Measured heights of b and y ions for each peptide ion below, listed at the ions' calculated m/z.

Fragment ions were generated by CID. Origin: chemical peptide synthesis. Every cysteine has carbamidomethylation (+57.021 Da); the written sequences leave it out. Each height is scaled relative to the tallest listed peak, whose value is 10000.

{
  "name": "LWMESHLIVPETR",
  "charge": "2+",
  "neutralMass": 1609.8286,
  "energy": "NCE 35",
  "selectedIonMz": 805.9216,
  "peakList": [[276.167,2200,"y2"],[300.171,700,"b2"],[392.676,200,"b6 2+"],[405.209,200,"y3"],[431.211,200,"b3"],[449.218,200,"b7 2+"],[482.782,300,"y8 2+"],[502.262,10000,"y4"],[526.298,600,"y9 2+"],[555.294,500,"b9 2+"],[560.254,300,"b4"],[590.820,400,"y10 2+"],[601.330,5898,"y5"],[603.821,100,"b10 2+"],[647.286,500,"b5"],[656.340,2800,"y11 2+"],[668.342,200,"b11 2+"],[714.414,6001,"y6"],[718.866,600,"b12 2+"],[749.380,1400,"y12 2+"],[784.345,1801,"b6"],[827.499,3501,"y7"],[897.429,4700,"b7"],[964.557,2300,"y8"],[1010.513,5200,"b8"],[1051.589,2300,"y9"],[1109.581,9302,"b9"],[1180.632,1200,"y10"],[1206.634,100,"b10"],[1311.673,1100,"y11"],[1335.677,2100,"b11"],[1436.724,200,"b12"]]
}

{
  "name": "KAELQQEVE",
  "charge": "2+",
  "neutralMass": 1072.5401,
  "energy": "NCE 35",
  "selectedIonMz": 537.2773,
  "peakList": [[247.129,1300,"y2"],[329.182,500,"b3"],[376.171,400,"y3"],[414.217,2000,"b7 2+"],[442.266,1500,"b4"],[463.751,7500,"b8 2+"],[504.230,1500,"y4"],[570.325,1801,"b5"],[632.289,800,"y5"],[698.383,1200,"b6"],[745.373,700,"y6"],[827.426,4500,"b7"],[874.415,300,"y7"],[926.494,10000,"b8"],[945.452,700,"y8"]]
}

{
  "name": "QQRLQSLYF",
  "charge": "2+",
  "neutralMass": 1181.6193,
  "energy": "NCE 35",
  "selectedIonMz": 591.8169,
  "peakList": [[329.150,5835,"y2"],[413.226,417,"b3"],[427.746,1666,"b7 2+"],[442.234,208,"y3"],[509.277,10000,"b8 2+"],[526.310,625,"b4"],[529.266,1042,"y4"],[654.368,1666,"b5"],[657.324,417,"y5"],[741.400,625,"b6"],[854.484,5000,"b7"],[926.509,208,"y7"],[1017.548,417,"b8"]]
}

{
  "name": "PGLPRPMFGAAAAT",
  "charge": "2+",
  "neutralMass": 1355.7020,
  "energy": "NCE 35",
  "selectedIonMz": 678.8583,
  "peakList": [[268.166,300,"b3"],[448.744,200,"b8 2+"],[461.235,100,"y6"],[477.255,200,"b9 2+"],[496.753,100,"y10 2+"],[512.773,1300,"b10 2+"],[521.319,500,"b5"],[545.279,200,"y11 2+"],[548.292,3401,"b11 2+"],[583.811,10000,"b12 2+"],[601.821,500,"y12 2+"],[608.304,300,"y7"],[618.372,1100,"b6"],[619.329,7002,"b13 2+"],[630.332,200,"y13 2+"],[749.413,500,"b7"],[836.397,200,"y9"],[896.481,800,"b8"],[953.503,300,"b9"],[1024.540,600,"b10"],[1089.551,600,"y11"],[1095.577,800,"b11"],[1166.614,700,"b12"],[1237.651,100,"b13"]]
}

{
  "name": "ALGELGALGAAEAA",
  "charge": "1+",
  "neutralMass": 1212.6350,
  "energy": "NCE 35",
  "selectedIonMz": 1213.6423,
  "peakList": [[541.298,200,"b6"],[602.314,600,"y7"],[612.335,700,"b7"],[673.352,200,"y8"],[725.419,1899,"b8"],[730.373,400,"y9"],[782.441,800,"b9"],[843.457,500,"y10"],[853.478,2700,"b10"],[924.515,3401,"b11"],[1029.521,700,"y12"],[1053.557,7100,"b12"],[1124.595,10000,"b13"]]
}

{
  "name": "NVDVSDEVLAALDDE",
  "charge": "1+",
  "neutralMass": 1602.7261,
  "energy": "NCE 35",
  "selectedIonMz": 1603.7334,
  "peakList": [[633.273,300,"y6"],[746.357,1400,"y7"],[759.316,300,"b7"],[845.425,200,"y8"],[858.384,2100,"b8"],[971.468,3201,"b9"],[974.468,200,"y9"],[1042.505,6499,"b10"],[1113.542,10000,"b11"],[1176.527,600,"y11"],[1226.626,5898,"b12"],[1275.595,200,"y12"],[1341.653,1400,"b13"],[1390.622,400,"y13"],[1456.680,2200,"b14"]]
}

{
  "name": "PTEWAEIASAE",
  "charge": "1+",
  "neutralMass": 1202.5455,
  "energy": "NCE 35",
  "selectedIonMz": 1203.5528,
  "peakList": [[514.230,789,"b4"],[585.267,1316,"b5"],[619.293,263,"y6"],[690.330,395,"y7"],[714.309,5527,"b6"],[827.393,8813,"b7"],[876.410,658,"y8"],[898.430,10000,"b8"],[985.463,7104,"b9"],[1005.452,395,"y9"],[1056.500,8027,"b10"]]
}

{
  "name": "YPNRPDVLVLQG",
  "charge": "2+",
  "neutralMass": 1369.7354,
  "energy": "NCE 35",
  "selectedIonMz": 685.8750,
  "peakList": [[204.098,400,"y2"],[317.182,1400,"y3"],[416.250,300,"y4"],[478.253,700,"b8 2+"],[498.795,100,"y9 2+"],[527.788,3501,"b9 2+"],[529.334,400,"y5"],[531.267,1000,"b4"],[584.330,3501,"b10 2+"],[604.343,200,"y11 2+"],[628.403,200,"y6"],[648.359,10000,"b11 2+"],[743.347,700,"b6"],[840.483,300,"y8"],[842.416,1300,"b7"],[955.500,2200,"b8"],[1054.568,5698,"b9"],[1167.652,3401,"b10"]]
}

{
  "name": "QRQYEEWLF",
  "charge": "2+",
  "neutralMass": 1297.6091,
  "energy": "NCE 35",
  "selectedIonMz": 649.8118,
  "peakList": [[279.170,700,"y2"],[285.167,200,"b2"],[353.169,400,"b5 2+"],[413.226,100,"b3"],[465.250,900,"y3"],[510.730,2800,"b7 2+"],[567.272,10000,"b8 2+"],[576.289,600,"b4"],[585.783,300,"y8 2+"],[594.292,500,"y4"],[705.331,400,"b5"],[834.374,800,"b6"],[1020.453,1600,"b7"],[1133.537,400,"b8"]]
}

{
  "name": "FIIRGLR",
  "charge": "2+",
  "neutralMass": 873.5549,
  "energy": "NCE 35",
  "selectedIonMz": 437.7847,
  "peakList": [[175.119,9707,"y1"],[251.166,588,"y4 2+"],[261.160,6177,"b2"],[288.203,883,"y2"],[307.708,2942,"y5 2+"],[345.224,7939,"y3"],[364.250,2646,"y6 2+"],[374.244,1177,"b3"],[501.326,883,"y4"],[530.345,3823,"b4"],[587.366,1471,"b5"],[614.410,2646,"y5"],[700.450,10000,"b6"],[727.494,294,"y6"]]
}

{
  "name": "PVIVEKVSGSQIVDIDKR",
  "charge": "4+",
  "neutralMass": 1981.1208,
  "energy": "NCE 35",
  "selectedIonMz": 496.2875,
  "peakList": [[152.111,100,"y2 2+"],[175.119,100,"y1"],[197.128,500,"b2"],[266.166,300,"y4 2+"],[303.214,700,"y2"],[310.213,200,"b3"],[323.680,200,"y5 2+"],[373.214,300,"y6 2+"],[383.247,200,"b7 2+"],[406.554,100,"y11 3+"],[409.281,300,"b4"],[418.241,200,"y3"],[429.756,100,"y7 2+"],[439.577,300,"y12 3+"],[482.275,500,"y13 3+"],[525.290,400,"y14 3+"],[531.325,300,"y4"],[537.301,200,"y9 2+"],[538.324,400,"b5"],[558.312,1500,"y15 3+"],[562.819,700,"b11 2+"],[565.812,600,"y10 2+"],[596.007,10000,"y16 3+"],[609.328,1500,"y11 2+"],[619.361,600,"b12 2+"],[629.030,5400,"y17 3+"],[646.352,1000,"y5"],[658.862,900,"y12 2+"],[666.419,300,"b6"],[668.895,100,"b13 2+"],[722.910,200,"y13 2+"],[726.409,200,"b14 2+"],[745.420,400,"y6"],[787.431,500,"y14 2+"],[840.464,400,"b16 2+"]]
}